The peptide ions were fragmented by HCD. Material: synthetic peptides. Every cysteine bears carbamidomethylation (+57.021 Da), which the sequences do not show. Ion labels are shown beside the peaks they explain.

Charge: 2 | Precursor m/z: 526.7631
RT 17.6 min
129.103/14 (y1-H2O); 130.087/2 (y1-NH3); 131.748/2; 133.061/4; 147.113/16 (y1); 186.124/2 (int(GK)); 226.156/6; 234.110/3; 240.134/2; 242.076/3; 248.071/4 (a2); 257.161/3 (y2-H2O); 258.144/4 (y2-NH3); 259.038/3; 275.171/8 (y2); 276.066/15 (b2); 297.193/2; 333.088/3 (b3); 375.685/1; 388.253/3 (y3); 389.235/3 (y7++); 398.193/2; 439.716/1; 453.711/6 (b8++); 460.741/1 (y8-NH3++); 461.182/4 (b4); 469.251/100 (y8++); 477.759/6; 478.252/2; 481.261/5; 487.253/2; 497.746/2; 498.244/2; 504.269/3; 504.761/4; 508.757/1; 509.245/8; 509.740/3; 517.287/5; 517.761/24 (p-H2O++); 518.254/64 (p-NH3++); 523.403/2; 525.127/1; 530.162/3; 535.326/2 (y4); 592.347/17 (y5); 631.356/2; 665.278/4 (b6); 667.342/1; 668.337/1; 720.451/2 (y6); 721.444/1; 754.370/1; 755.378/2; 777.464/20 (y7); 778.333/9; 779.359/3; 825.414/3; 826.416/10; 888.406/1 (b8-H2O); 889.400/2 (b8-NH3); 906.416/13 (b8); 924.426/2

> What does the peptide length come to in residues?
Peptide length = 9 residues.

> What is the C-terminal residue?
K, that is, lysine.

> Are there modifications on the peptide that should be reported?
Nope.

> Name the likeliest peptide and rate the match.
  DCGKGFIQK, probability 99%